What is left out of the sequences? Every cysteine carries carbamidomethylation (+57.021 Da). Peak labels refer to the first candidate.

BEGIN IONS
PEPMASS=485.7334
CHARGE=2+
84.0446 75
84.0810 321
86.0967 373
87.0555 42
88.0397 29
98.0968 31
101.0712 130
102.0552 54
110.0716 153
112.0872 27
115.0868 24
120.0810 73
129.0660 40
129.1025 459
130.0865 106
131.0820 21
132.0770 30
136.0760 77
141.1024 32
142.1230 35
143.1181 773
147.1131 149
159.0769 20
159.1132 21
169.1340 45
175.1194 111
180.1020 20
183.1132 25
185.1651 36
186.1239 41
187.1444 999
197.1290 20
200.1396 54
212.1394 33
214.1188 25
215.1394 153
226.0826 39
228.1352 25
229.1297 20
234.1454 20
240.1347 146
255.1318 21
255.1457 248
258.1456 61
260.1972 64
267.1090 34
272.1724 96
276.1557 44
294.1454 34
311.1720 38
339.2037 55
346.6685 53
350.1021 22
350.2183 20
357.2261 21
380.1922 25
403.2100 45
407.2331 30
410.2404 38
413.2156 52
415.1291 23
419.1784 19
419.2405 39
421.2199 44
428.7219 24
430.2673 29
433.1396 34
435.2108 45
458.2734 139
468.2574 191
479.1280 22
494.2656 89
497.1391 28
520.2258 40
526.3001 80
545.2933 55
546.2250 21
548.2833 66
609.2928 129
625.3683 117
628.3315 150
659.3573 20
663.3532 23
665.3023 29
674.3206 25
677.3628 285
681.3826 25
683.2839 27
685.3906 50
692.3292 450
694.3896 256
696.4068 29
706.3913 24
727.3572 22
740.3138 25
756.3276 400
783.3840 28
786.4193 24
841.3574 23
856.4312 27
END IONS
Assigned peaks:
y1 147.1131
y2 260.1972
y3 407.2331
y4 494.2656
y5 609.2928
y6 756.3276
y7^2 435.2108
b2 215.1394
y1-H2O 129.1025
y1-NH3 130.0865
y4-CH4SO 430.2673
y5-CH4SO 545.2933
y6-CH4SO 692.3292
y7-CH4SO^2 403.2100
b2-H2O 197.1290
b5-H2O 546.2250
a2 187.1444
internal-M[+15.9949]DS 350.1021
internal-M[+15.9949]DSM[+15.9949] 497.1391
imm. K-NH3 84.0810
imm. L/I 86.0967
imm. D 88.0397
Likeliest peptide: TIM[+15.9949]DSM[+15.9949]IK (99%)
Modifications: oxidation on M3 and oxidation on M6; Monoisotopic mass: 969.4511 Da; Precursor mass error: +1.2 ppm; Observed mass: 969.452 Da; Residues whose order the peaks leave open: none

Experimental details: Sample organism: Borreliella burgdorferi. Experimental condition: run type: fraction series; strain: B31-5A4; extract: total proteome, high pH reversed-phase fractionation; fraction: fraction 13.